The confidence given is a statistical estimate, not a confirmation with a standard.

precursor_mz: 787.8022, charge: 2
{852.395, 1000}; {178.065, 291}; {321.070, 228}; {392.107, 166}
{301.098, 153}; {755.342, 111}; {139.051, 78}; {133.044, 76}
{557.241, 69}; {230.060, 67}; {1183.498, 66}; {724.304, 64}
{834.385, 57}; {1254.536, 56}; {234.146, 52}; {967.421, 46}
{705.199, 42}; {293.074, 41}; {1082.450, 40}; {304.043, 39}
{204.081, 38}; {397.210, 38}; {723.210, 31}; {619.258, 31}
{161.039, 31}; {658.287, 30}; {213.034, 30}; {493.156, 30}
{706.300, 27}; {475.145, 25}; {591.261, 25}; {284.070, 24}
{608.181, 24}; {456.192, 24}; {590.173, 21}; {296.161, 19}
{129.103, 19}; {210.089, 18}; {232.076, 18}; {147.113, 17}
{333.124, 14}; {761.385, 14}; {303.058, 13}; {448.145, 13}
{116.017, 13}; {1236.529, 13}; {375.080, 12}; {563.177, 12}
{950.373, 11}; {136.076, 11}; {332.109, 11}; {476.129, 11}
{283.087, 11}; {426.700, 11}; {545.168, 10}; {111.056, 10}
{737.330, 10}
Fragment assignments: 147.11 (y1 +K); 234.15 (y2 +S); 397.21 (y3 +Y); 557.24 (y4 +C[Carbamidomethyl]); 658.29 (y5 +T); 755.34 (y6 +P); 852.40 (y7 +P); 426.70 (y7²⁺); 967.42 (y8 +D); 1082.45 (y9 +D); 1183.50 (y10 +T); 1254.54 (y11 +A); 321.07 (b2 +C[Carbamidomethyl]C[Carbamidomethyl]); 392.11 (b3 +A); 493.16 (b4 +T); 608.18 (b5 +D); 723.21 (b6 +D); 129.10 (y1-H2O); 737.33 (y6-H2O); 834.39 (y7-H2O); 1236.53 (y11-H2O); 619.26 (y11-NH3²⁺); 303.06 (b2-H2O); 475.15 (b4-H2O); 590.17 (b5-H2O); 705.20 (b6-H2O); 133.04 (a1); 293.07 (a2); 204.08 (internal-C[Carbamidomethyl]A-CO); 232.08 (internal-C[Carbamidomethyl]A); 296.16 (internal-PPT); 332.11 (internal-TDD); 333.12 (internal-C[Carbamidomethyl]AT); 456.19 (internal-PPTC[Carbamidomethyl]); 136.08 (immonium Y)
Ranking:
  C[Carbamidomethyl]C[Carbamidomethyl]ATDDPPTC[Carbamidomethyl]YSK (almost certain, 99%)
Mods: carbamidomethylation on C1, carbamidomethylation on C2 and carbamidomethylation on C10
Formula: C62H95N17O25S3
Precursor error: +3.3 ppm
Explained intensity: 72%
Bond coverage: 11 of 12
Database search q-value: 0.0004
Observed mass: 1573.590 Da
Order taken from the database: none

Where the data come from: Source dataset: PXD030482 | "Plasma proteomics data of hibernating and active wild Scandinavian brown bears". Organism of origin: Ursus arctos arctos. Plasma proteomics of wild subadult Scandinavian brown bears sampled during hibernation (winter) and in the active state (summer). Paired winter and summer samples from the same bears allow identification of proteins linked to hibernation physiology. Conditions of this sample: material: blood plasma (EDTA); extract: 50K MWCO filter permeate. The digest was prepared with trypsin. Acquisition: HCD on Q Exactive HF.